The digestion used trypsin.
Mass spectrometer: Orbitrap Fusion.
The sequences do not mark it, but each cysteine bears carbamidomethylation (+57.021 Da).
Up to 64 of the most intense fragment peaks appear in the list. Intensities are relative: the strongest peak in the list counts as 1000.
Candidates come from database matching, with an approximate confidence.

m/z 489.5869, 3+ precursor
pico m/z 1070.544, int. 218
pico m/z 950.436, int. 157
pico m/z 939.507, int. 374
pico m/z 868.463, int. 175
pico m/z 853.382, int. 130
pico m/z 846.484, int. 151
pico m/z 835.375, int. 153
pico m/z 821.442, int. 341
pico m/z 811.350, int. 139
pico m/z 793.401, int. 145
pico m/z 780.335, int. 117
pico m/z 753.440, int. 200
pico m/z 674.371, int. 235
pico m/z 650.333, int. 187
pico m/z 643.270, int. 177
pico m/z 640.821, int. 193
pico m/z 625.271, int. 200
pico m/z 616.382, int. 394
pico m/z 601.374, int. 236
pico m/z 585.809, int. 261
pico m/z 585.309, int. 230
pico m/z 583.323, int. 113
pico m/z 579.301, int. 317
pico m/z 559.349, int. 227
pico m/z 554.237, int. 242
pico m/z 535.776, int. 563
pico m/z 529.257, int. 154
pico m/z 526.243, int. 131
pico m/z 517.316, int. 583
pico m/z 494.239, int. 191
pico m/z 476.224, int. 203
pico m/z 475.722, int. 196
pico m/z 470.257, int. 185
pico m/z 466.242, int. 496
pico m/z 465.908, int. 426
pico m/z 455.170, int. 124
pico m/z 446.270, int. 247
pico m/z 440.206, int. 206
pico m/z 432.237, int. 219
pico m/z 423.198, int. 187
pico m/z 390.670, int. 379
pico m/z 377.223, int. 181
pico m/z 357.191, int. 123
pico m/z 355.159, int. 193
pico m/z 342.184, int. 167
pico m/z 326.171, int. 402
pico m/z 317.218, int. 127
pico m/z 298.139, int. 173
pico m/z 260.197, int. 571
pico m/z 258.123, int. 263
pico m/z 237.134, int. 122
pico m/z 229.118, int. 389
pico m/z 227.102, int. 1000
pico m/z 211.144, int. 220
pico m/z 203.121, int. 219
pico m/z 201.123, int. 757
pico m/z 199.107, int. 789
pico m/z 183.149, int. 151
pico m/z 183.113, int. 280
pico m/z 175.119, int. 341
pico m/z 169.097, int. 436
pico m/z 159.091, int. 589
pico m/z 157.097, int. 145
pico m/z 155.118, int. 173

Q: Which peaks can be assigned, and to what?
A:
159.091 → imm(W)
169.097 → b2
260.197 → y2
298.139 → b3
326.171 → int(PEV)
357.191 → int(VAW)
377.223 → y6(2+)
423.198 → int(ADHV)
446.270 → y3
455.170 → int(MADH)
465.908 → y12(3+)
466.242 → y12(3+) isotope
470.257 → y8(2+)
475.722 → b9(2+)
476.224 → b9(2+) isotope
517.316 → y4
535.776 → y9(2+)
585.309 → y10(2+)
585.809 → y10(2+) isotope
616.382 → y5
640.821 → y11-18(2+)
643.270 → int(PEVMAD)
753.440 → y6
868.463 → y7
939.507 → y8
950.436 → b9
1070.544 → y9

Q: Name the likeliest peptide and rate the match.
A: APEVMADHVAWLK, confident